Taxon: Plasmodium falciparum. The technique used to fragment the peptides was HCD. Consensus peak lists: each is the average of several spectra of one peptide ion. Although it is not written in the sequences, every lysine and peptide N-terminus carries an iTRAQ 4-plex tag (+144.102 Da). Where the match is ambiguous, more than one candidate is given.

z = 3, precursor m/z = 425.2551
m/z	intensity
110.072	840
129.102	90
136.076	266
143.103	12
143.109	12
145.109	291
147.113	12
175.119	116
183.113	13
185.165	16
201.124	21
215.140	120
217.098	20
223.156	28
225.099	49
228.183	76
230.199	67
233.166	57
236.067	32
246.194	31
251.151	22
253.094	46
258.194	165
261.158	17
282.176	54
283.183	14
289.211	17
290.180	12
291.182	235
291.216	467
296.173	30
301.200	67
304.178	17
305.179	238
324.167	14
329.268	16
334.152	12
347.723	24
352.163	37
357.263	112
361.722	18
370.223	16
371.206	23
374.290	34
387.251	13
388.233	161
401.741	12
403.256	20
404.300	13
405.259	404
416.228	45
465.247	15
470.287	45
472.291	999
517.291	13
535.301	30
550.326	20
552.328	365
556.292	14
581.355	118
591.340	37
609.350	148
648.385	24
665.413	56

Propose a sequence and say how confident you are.
LVDHLFNK, 99%

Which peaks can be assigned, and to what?
y1 291.216, y2 405.259, y3 552.328, y4 665.413, y5^2 401.741, b1 258.194, b2 357.263, b3 472.291, b4 609.350, b4^2 305.179, b5^2 361.722, y2-H2O 387.251, y2-NH3 388.233, y3-NH3 535.301, y4-NH3 648.385, b4-H2O 591.340, b4-H2O^2 296.173, a1 230.199, a2 329.268, a4 581.355, int(HL-CO) 223.156, int(DH-CO) 225.099, int(LF-CO) 233.166, int(HL) 251.151, int(DH) 253.094, int(LF) 261.158, int(VDH) 352.163, int(VDHL) 465.247, immonium H 110.072, tag ion 145.109

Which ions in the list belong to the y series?
y1, y2, y3, y4 and y5.